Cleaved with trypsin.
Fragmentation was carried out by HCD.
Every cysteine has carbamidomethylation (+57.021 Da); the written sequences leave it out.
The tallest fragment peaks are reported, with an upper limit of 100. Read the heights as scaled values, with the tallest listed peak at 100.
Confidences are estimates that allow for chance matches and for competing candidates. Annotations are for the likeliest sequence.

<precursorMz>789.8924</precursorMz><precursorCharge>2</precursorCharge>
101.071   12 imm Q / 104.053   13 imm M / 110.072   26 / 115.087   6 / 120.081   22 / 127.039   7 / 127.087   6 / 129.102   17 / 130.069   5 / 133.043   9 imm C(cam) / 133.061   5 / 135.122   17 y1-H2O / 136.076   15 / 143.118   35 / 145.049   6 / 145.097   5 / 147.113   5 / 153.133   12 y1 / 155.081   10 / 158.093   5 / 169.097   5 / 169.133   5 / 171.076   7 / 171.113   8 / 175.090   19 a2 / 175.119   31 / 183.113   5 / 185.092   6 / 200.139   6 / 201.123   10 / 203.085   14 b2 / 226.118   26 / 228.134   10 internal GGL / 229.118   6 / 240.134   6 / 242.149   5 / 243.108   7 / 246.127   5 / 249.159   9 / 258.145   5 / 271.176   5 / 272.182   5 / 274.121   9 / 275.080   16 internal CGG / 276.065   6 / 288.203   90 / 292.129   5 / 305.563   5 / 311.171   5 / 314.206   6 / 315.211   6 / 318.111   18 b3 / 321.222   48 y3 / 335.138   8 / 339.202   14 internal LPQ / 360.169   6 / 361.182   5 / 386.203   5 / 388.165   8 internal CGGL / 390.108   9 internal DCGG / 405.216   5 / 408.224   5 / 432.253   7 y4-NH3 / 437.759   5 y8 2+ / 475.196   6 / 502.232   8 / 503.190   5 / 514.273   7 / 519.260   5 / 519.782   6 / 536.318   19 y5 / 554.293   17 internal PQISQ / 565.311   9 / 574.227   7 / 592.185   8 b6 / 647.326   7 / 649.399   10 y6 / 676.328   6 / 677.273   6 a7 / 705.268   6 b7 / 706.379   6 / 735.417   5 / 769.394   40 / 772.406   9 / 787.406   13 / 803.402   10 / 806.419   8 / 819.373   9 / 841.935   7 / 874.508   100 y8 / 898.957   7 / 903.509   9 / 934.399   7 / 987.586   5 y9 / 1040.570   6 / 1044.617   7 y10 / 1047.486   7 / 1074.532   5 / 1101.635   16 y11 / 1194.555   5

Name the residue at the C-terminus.
Lysine, written K.

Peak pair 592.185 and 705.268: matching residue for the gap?
The two peaks differ by 113.083; this matches leucine or isoleucine (L/I), residue mass 113.084.

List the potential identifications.
MADCGGLPQISQPAK[Label:13C(6)]
Match confidence: very strong

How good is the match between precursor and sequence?
The calculated m/z equals 789.8891; accordingly, the error equals +4.1 ppm.

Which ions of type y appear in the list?
y1, y3, y5, y6, y8, y9, y10 and y11.

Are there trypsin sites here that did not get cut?
No missed cleavages.